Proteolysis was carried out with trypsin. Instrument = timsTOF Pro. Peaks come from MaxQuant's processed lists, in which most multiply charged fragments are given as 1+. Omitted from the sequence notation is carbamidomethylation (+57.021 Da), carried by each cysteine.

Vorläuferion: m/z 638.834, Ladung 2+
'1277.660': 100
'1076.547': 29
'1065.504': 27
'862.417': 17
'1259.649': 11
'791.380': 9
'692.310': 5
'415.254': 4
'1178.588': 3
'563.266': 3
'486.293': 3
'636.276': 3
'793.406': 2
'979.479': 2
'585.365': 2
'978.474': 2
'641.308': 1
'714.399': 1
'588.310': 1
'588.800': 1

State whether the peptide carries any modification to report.
Yes. Present: hydroxyisobutyrylation on K3.

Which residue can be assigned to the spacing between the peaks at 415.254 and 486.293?
They sit 71.039 apart, and that matches alanine (A) (residue mass 71.037).

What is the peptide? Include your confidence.
TVK(hib)AVEDEATK [fairly confident, 90%]

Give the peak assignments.
1076.547: y9
862.417: y8
791.380: y7
692.310: y6
415.254: b3
563.266: y5
486.293: b4
585.365: b5
714.399: b6
588.310: y10²⁺

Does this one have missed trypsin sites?
None were missed.